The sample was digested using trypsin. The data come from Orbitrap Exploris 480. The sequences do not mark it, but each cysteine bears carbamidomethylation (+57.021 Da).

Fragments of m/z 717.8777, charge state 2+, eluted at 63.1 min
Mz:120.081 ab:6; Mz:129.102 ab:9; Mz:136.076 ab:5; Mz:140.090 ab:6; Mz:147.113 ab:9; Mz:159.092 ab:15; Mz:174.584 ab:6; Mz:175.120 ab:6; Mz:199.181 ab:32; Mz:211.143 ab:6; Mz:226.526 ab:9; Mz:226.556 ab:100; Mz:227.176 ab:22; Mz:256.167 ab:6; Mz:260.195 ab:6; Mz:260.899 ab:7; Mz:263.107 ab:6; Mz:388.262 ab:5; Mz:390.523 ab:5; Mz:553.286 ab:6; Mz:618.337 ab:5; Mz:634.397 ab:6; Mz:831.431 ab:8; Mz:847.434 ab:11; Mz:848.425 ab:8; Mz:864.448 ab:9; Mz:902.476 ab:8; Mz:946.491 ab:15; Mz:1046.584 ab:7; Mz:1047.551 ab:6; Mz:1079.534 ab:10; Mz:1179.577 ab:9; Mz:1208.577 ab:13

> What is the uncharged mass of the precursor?
1433.741 Da, i.e. (m/z − 1.00728) × 2.

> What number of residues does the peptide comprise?
Its length is 12 residues.

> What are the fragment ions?
  120.081 immonium F
  129.102 y1-H2O
  147.113 y1
  199.181 a2
  227.176 b2
  260.195 y2
  388.262 y3
  634.397 y5
  864.448 y7
  1079.534 y9
  1208.577 y10

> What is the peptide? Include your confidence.
LLESQDDFVQLK
Confidence in the match: confident